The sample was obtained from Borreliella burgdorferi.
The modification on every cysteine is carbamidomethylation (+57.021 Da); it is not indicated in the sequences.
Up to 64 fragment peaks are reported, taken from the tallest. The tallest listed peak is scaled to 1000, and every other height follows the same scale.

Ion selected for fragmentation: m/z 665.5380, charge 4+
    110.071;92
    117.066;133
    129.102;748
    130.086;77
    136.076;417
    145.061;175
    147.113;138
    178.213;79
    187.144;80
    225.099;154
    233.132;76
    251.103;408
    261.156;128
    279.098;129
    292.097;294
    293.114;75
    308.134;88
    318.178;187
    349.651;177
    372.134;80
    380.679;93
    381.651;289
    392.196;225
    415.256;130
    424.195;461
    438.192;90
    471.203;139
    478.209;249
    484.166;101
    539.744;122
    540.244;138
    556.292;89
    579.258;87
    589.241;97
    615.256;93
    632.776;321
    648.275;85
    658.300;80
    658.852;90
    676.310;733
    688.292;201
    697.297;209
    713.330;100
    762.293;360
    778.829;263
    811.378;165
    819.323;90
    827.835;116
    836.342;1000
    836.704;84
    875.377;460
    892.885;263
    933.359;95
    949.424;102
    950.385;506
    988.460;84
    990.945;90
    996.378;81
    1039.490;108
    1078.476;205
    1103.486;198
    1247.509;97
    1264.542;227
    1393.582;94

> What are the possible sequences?
1) SGM(+15.99)VSHM(+15.99)IIDYEGEKNCPTCGNK (prob. 99%)

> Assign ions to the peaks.
147.113 y1, 261.156 y2, 318.178 y3, 579.258 y5, 676.310 y6, 836.342 y7, 950.385 y8, 1078.476 y9, 539.744 y9(2+), 1264.542 y11, 632.776 y11(2+), 1393.582 y12, 697.297 y12(2+), 778.829 y13(2+), 892.885 y15(2+), 949.424 y16(2+), 145.061 b2, 292.097 b3, 615.256 b6, 308.134 b6(2+), 762.293 b7, 381.651 b7(2+), 875.377 b8, 438.192 b8(2+), 988.460 b9, 1103.486 b10, 129.102 y1-H2O, 130.086 y1-NH3, 658.300 y6-H2O, 933.359 y8-NH3, 1247.509 y11-NH3, 688.292 y12-H2O(2+), 827.835 y14-NH3(2+), 811.378 b8-CH4SO, 1039.490 b10-CH4SO, 117.066 a2, 225.099 int SH, 251.103 int DY-CO, 279.098 int DY, 293.114 int YE, 372.134 int SHM(+15.99), 471.203 int M(+15.99)VSH, 110.071 immonium H, 136.076 immonium Y, 540.244 y9(2+) M+1

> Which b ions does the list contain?
b2, b3, b6, b7, b8, b9 and b10.

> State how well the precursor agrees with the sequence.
+1.7 ppm, based on a calculated m/z of 665.5368.

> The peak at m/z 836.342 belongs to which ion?
The signal at m/z 836.342 corresponds to y7, namely the last 7 residues (CPTCGNK), charge 1+.